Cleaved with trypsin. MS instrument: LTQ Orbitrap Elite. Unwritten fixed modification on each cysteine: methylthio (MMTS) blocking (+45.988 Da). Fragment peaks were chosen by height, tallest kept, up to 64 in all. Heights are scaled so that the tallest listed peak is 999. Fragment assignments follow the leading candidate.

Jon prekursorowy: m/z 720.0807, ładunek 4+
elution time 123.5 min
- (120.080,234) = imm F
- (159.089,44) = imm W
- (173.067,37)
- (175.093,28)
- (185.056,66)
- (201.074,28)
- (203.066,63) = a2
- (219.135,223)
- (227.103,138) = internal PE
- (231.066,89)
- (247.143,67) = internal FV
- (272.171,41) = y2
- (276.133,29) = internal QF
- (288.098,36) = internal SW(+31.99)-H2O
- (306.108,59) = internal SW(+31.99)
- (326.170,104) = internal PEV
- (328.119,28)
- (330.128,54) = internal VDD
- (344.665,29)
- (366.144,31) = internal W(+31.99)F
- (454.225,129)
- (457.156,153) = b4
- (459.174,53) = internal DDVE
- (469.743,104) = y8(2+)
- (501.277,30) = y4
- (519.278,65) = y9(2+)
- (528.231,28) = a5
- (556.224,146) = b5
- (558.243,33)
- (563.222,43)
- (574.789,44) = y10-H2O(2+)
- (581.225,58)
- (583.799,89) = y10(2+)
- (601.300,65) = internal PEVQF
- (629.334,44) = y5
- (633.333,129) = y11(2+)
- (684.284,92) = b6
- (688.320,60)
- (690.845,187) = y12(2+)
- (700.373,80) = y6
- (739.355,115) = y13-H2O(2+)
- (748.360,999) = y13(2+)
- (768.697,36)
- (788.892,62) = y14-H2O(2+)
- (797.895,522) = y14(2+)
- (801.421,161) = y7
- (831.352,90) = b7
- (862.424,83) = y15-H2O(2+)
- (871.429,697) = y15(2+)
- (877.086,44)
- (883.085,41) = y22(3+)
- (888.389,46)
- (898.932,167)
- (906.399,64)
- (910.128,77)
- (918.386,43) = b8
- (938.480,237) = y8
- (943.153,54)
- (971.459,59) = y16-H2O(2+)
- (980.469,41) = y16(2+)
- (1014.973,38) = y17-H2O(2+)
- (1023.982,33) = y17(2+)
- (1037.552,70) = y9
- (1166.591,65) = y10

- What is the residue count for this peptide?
  The peptide is 24 residues long.

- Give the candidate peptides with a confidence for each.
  {"DDPEVQFSW(+31.99)FVDDVEVHTAQTQPR": "90%"}

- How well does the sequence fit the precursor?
  Theoretical m/z = 720.0795, thus error = +1.7 ppm.

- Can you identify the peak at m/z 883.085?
  The ion at m/z 883.085 is y22(3+), corresponding to the last 22 residues (PEVQFSWFVDDVEVHTAQTQPR), charge 3+.

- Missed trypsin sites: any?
  No.

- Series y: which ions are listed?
  y2, y4, y5, y6, y7, y8, y9, y10, y11, y12, y13, y14, y15, y16, y17 and y22.